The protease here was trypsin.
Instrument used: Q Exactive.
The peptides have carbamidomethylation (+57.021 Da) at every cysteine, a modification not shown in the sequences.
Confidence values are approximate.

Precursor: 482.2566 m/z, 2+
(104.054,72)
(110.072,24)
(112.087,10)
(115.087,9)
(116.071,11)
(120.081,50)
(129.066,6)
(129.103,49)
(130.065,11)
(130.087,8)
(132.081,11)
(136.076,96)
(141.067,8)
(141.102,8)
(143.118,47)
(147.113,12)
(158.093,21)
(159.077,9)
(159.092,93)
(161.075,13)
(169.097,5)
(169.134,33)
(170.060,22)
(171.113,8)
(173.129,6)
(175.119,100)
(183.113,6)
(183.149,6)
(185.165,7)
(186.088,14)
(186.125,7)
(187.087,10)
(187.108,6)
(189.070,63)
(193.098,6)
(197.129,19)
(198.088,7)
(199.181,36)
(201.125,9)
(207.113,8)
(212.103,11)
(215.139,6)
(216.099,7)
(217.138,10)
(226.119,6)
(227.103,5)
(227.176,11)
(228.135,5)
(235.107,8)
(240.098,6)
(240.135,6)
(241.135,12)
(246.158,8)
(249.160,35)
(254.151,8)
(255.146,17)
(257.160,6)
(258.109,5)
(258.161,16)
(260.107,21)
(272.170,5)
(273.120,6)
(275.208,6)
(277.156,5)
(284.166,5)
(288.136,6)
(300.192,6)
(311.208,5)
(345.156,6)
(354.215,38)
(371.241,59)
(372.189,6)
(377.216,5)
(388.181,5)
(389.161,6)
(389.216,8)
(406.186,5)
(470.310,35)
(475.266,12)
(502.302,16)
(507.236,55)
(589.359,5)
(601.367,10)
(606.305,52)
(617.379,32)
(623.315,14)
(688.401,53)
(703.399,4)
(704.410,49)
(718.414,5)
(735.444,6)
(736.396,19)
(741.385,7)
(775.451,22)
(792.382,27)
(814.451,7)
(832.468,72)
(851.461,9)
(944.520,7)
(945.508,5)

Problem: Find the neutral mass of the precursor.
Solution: Take the m/z, subtract 1.00728, multiply what remains by 2, and you get 962.499 Da.

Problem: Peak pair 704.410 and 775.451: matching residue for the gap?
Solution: The difference is 71.041, which corresponds to alanine (A), residue mass 71.037.

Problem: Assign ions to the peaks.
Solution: 175.119 -> y1 | 371.241 -> y3 | 470.310 -> y4 | 617.379 -> y5 | 704.410 -> y6 | 775.451 -> y7 | 832.468 -> y8 | 189.070 -> b2 | 260.107 -> b3 | 158.093 -> y1-NH3 | 257.160 -> y2-NH3 | 354.215 -> y3-NH3 | 161.075 -> a2 | 198.088 -> int. GAS-H2O | 216.099 -> int. GAS | 104.054 -> immonium M | 112.087 -> immonium R-NH3 | 120.081 -> immonium F

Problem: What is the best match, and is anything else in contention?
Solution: MGASFVPVR (prob. 99%)